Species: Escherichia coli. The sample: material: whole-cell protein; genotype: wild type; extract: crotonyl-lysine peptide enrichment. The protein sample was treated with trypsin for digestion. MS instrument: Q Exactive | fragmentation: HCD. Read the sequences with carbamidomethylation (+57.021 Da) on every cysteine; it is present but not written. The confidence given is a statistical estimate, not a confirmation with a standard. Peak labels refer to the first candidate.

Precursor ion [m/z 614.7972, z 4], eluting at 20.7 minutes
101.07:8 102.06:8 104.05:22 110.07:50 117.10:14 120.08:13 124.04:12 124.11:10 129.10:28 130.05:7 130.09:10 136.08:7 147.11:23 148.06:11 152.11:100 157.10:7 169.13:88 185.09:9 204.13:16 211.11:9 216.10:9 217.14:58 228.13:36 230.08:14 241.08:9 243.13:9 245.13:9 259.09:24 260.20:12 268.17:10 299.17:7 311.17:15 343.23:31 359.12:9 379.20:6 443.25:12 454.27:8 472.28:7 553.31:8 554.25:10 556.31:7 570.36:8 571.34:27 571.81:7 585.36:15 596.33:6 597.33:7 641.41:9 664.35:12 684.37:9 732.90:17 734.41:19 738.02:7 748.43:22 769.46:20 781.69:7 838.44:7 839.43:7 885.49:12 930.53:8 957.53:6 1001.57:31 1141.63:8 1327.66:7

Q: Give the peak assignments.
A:
  101.07 Q immonium
  102.06 E immonium
  104.05 M immonium
  110.07 H immonium
  120.08 F immonium
  129.10 y1-H2O
  130.09 y1-NH3
  136.08 Y immonium
  147.11 y1
  216.10 GGT internal
  217.14 a2
  245.13 b2
  343.23 y2
  359.12 NDE internal
  443.25 y6^2
  454.27 y3-H2O
  472.28 y3
  585.36 y4
  664.35 y11^2
  738.02 y18^3
  748.43 y5
  781.69 y19^3
  885.49 y6

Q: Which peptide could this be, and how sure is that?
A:
#1 IMNDENFQHGGTNIHYLEK[+68.0262]K (confident, 99%)